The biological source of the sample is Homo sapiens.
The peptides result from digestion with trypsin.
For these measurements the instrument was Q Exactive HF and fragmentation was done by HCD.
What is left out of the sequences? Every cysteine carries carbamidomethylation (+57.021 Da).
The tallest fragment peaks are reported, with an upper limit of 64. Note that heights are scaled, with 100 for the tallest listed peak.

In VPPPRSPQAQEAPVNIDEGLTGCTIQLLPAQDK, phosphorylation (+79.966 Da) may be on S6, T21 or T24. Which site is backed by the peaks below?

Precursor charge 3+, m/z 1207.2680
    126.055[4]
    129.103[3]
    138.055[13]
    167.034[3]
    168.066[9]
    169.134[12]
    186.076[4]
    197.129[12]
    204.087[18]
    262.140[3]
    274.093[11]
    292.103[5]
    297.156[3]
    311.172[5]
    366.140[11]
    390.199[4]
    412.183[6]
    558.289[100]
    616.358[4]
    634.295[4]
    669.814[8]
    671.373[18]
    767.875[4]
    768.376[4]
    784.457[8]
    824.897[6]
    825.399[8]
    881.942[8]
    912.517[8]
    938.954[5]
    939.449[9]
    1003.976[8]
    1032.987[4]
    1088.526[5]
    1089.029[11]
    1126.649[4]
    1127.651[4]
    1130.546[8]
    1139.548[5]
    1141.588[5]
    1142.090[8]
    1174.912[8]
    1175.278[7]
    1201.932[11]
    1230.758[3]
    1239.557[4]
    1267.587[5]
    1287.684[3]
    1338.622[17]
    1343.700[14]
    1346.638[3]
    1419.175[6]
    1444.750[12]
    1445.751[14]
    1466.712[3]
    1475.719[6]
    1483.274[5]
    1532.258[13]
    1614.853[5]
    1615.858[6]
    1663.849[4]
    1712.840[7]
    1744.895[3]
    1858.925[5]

Evidence: b12 2+ at 669.814, b8 at 939.449 and b12 at 1338.622. Fits S6. Does not fit T21. A modification at S6 accounts for b8 at 939.449, b12 at 1338.622 and y12 at 1343.700, whereas one at T24 does not. The answer is S6, corresponding to VPPPRS(ph)PQAQEAPVNIDEGLTGCTIQLLPAQDK.

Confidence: 0.99
Fragment matches:
262.140	y2 +DK
390.199	y3 +Q
558.289	y5 +PA
671.373	y6 +L
784.457	y7 +L
912.517	y8 +Q
1126.649	y10 +TI
1343.700	y12 +GC
1444.750	y13 +T
1614.853	y15 +GL
1858.925	y17 +DE
1141.588	y21 2+
197.129	b2 +VP
939.449	b8
1267.587	b11 +AQE
634.295	b11 2+
1338.622	b12 +A
669.814	b12 2+
767.875	b14 2+ +PV
824.897	b15 2+ +N
938.954	b17 2+ +ID
1088.526	b20 2+ +EGL
129.103	y1-H2O
616.358	b6-H3PO4
1130.546	b21-NH3 2+
1466.712	b27-NH3 2+
169.134	a2
297.156	PQA internal
311.172	PVN internal
412.183	PAQD internal
768.376	b14 2+ isotope
825.399	b15 2+ isotope
1089.029	b20 2+ isotope
1127.651	y10 isotope
1142.090	y21 2+ isotope
1445.751	y13 isotope
1615.858	y15 isotope